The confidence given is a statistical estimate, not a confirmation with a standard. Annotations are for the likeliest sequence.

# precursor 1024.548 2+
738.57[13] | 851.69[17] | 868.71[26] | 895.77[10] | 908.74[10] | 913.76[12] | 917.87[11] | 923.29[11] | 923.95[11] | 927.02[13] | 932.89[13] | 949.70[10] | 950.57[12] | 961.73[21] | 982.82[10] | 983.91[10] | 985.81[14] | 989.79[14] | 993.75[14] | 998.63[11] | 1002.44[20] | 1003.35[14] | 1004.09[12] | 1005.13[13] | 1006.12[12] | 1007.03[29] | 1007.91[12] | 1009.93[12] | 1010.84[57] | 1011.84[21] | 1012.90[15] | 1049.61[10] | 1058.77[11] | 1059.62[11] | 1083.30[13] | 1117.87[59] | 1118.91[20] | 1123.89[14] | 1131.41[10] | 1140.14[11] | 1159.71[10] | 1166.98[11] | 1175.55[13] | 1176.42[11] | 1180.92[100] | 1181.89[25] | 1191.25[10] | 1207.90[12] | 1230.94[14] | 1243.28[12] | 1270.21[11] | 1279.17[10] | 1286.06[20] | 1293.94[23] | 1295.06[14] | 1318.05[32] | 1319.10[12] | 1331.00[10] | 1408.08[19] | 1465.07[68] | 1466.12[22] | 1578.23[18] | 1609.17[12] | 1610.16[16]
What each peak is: 1010.84 = y10, 1123.89 = y11 +L, 1180.92 = y12 +G, 1293.94 = y13 +L, 1408.08 = y14 +N, 1465.07 = y15 +G, 1578.23 = y16 +I, 932.89 = y19^2+ +TNA, 868.71 = b9, 993.75 = y10-NH3, 738.57 = b8-NH3, 851.69 = b9-NH3, 908.74 = b10-NH3, 1011.84 = y10 13C, 1181.89 = y12 13C, 1295.06 = y13 13C, 1466.12 = y15 13C
Likeliest peptide: ALTNAIGNLGLSDAYAAALTK, 0.90
Elemental formula: C90H150N24O30; Calculated monoisotopic mass: 2047.0950 Da; Explained intensity: 41%; Bond coverage: 8 of 20; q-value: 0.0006; From protein: Alpha-1,4 glucan phosphorylase (SELMODRAFT_164611, D8QTF4); Location: 91-111; Taxon: Selaginella moellendorffii

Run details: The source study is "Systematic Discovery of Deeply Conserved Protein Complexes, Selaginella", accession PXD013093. Material from Selaginella moellendorffii was analysed. The peptides come from proteins digested with trypsin. Acquisition was done on Orbitrap Fusion Lumos. MS2 resolution: low (0.5 m/z tolerance).